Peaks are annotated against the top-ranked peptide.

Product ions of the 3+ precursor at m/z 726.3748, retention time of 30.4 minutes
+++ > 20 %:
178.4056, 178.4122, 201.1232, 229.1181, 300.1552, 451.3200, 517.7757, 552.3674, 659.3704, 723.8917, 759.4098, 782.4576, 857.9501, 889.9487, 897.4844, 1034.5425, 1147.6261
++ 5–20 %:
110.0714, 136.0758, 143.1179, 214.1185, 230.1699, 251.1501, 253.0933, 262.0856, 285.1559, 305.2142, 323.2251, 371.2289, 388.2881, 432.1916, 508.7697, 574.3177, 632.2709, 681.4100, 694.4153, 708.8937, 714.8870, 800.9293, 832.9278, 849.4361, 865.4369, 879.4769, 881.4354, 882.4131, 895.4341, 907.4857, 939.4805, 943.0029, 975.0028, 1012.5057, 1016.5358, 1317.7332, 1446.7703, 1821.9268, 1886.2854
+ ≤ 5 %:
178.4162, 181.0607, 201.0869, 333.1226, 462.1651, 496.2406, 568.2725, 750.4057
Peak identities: y1 +K(+304.21) 451.32, y2 +T 552.37, y3 +E 681.41, y4 +T 782.46, y5 +D 897.48, y6 +H 1034.54, y6(2+) 517.78, y7 +I 1147.63, y7(2+) 574.32, y9 +GI 1317.73, y9(2+) 659.37, y10 +E 1446.77, y10(2+) 723.89, y11(2+) +A 759.41, y12(2+) +M(+15.99) 832.93, y13(2+) +N 889.95, y14(2+) +V 939.48, y15(2+) +A 975.00, b2 +VE 229.12, b3 +A 300.16, y5-H2O 879.48, y6-H2O 1016.54, y6-H2O(2+) 508.77, y10-H2O(2+) 714.89, y11-H2O(2+) 750.41, y12-CH4SO(2+) 800.93, y13-CH4SO(2+) 857.95, y13-NH3(2+) 881.44, y14-CH4SO(2+) 907.49, y15-CH4SO(2+) 943.00, b5-NH3 496.24, a2 201.12, internal EA 201.09, internal VN 214.12, internal IH 251.15, internal HD 253.09, internal NM(+15.99) 262.09, internal AVN 285.16, internal NM(+15.99)A 333.12, internal AVNM(+15.99) 432.19, internal NM(+15.99)AE 462.17, H immonium 110.07, whole tag 305.21
Assignment: VEAVNM(+15.99)AEGIIHDTETK(+304.21), 99%
Mods: oxidation on M6 and a TMTpro tag on K17 | Precursor mass error: +0.9 ppm | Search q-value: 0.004 | Order taken from the database: V1-E2, G9-I10

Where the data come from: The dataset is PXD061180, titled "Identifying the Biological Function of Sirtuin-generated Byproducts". Sample: Homo sapiens. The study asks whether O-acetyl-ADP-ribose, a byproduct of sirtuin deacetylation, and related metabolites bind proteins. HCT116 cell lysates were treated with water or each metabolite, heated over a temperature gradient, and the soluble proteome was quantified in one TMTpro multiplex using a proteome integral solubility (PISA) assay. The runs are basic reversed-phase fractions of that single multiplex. Protein cleavage by trypsin. Instrument and fragmentation method: Orbitrap Fusion Lumos, HCD.